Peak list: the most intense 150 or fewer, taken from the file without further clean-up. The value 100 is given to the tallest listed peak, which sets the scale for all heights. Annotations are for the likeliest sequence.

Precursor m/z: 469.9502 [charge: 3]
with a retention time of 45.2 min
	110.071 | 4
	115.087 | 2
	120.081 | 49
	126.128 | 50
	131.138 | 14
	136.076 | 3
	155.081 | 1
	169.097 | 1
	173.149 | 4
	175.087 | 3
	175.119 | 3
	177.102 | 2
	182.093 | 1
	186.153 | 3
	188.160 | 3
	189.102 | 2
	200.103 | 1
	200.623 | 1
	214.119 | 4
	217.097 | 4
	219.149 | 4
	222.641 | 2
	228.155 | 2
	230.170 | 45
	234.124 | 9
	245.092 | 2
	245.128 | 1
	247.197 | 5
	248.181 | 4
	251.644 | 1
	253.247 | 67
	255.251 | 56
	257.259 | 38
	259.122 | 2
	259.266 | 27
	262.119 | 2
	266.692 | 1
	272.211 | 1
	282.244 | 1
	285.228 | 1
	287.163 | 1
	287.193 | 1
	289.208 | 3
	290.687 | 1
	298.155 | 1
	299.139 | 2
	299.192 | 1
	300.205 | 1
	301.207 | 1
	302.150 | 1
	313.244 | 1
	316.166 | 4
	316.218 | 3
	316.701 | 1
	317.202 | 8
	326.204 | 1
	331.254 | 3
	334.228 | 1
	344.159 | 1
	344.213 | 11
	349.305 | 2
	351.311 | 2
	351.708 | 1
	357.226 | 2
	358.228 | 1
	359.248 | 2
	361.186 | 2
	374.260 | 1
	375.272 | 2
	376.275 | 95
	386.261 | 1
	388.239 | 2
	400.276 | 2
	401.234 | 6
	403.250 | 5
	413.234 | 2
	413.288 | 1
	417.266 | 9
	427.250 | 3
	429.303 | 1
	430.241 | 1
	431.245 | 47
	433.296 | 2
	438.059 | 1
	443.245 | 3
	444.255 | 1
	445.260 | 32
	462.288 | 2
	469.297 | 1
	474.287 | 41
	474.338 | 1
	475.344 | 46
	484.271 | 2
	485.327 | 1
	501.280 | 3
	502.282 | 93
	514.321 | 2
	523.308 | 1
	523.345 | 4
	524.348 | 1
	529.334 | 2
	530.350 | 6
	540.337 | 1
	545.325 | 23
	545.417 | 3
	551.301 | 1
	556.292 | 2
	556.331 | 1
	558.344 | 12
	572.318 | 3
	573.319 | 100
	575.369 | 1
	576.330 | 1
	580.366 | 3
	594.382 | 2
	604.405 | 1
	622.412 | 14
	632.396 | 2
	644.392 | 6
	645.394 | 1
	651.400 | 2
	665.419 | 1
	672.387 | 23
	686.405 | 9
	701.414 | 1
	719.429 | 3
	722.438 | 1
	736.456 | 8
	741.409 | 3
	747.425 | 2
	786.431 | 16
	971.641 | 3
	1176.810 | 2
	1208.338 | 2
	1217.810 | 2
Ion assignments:
376.275: y1
475.344: y2
622.412: y3
736.456: y4
317.202: b1
431.245: b2
502.282: b3
573.319: b4
672.387: b5
786.431: b6
359.248: y1-NH3
604.405: y3-H2O
719.429: y4-NH3
413.234: b2-H2O
484.271: b3-H2O
556.292: b4-NH3
289.208: a1
403.250: a2
474.287: a3
545.325: a4
644.392: a5
214.119: int. VN
234.124: int. NF-CO
262.119: int. NF
361.186: int. VNF
120.081: imm(F)
230.170: whole tag
126.128: reporter
131.138: reporter
645.394: a5 iso1
Candidates, best first:
1) [+229.1629]-SNAAVNFVK[+229.1629] [very high]
Mods: a TMT 6/10/11-plex tag on the N-terminus and a TMT 6/10/11-plex tag on K9
Precursor error: +0.0 ppm
Cleavages seen: 8 of 8
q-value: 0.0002
Neutral mass: 1406.829 Da
Order not shown by the fragments: none

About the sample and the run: Organism: Lathyrus oleraceus subsp. oleraceus. Conditions of this sample: material: seed protein isolate. Enzymatic digestion was performed using trypsin. For these measurements the instrument was Q Exactive.